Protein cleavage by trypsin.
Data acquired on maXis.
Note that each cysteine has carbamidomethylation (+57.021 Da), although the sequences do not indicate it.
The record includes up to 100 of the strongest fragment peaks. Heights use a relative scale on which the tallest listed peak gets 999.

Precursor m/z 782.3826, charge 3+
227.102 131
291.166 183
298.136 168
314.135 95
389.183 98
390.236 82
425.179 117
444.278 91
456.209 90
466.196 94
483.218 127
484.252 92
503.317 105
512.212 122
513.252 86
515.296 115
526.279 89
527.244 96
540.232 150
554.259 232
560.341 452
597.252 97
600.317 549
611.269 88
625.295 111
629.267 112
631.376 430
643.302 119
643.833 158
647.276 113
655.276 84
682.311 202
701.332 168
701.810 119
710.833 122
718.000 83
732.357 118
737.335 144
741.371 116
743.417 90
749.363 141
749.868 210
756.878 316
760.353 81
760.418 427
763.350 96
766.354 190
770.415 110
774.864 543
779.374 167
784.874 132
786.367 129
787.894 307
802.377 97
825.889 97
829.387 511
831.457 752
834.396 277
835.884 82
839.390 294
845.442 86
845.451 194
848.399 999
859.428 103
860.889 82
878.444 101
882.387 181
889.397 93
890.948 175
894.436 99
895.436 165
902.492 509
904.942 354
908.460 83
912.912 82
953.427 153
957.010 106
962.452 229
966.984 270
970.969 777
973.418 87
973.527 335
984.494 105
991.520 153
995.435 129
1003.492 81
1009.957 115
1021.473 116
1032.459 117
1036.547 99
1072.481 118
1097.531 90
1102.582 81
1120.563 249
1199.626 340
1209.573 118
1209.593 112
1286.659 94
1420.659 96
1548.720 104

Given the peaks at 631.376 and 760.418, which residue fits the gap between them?
The peaks are 129.042 apart, matching glutamate (E) with residue mass 129.043.

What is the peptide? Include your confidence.
SIDGGAAAGFPDSPEAAAEAGLVSGK
Estimated confidence: strong

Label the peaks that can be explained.
  291.166 y3
  298.136 b3-H2O
  314.135 internal SPE
  390.236 y4
  483.218 b6-H2O
  503.317 y5
  554.259 b7-H2O
  560.341 y6
  597.252 internal PDSPEA
  600.317 y13²⁺
  625.295 b8-H2O
  631.376 y7
  643.302 b8
  643.833 y14²⁺
  682.311 b9-H2O
  749.868 y16²⁺
  760.418 y8
  829.387 b10-H2O
  831.457 y9
  902.492 y10
  973.527 y11
  1102.582 y12
  1199.626 y13
  1286.659 y14